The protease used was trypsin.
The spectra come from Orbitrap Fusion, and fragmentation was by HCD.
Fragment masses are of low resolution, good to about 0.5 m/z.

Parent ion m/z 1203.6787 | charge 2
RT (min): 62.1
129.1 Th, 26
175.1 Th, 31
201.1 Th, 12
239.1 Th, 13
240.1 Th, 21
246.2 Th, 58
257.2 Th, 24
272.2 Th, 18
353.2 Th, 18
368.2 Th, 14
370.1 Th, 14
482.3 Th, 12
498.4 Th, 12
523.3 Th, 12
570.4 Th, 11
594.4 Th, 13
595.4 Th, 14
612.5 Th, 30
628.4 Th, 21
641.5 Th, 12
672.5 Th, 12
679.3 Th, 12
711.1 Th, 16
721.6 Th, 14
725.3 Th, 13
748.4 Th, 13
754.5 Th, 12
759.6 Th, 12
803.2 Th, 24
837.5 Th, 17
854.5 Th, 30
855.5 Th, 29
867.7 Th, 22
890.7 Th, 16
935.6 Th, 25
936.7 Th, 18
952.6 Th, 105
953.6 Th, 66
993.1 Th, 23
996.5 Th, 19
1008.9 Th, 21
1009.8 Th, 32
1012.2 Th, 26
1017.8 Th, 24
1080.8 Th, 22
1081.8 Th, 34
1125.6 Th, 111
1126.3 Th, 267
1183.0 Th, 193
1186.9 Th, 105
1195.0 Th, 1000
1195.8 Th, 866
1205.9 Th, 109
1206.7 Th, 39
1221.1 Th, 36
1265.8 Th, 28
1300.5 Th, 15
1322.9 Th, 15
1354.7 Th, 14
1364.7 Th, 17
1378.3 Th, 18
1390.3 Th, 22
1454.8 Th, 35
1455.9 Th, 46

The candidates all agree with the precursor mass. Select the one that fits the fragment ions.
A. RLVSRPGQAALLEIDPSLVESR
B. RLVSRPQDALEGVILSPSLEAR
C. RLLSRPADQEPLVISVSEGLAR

B fits best. The matched b and y ions number 5 for A, 14 for B and 7 for C.

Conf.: 0.99
Assignments:
p-H2O 2+ 1195.0
y21 2+ 1125.6
b8 952.6
b8 iso1 953.6
y2 246.2
y14 1454.8
y1 175.1
y8-H2O 854.5
b5 612.5
b11 1265.8
a1 129.1
b8-NH3 935.6
b8-NH3 iso1 936.7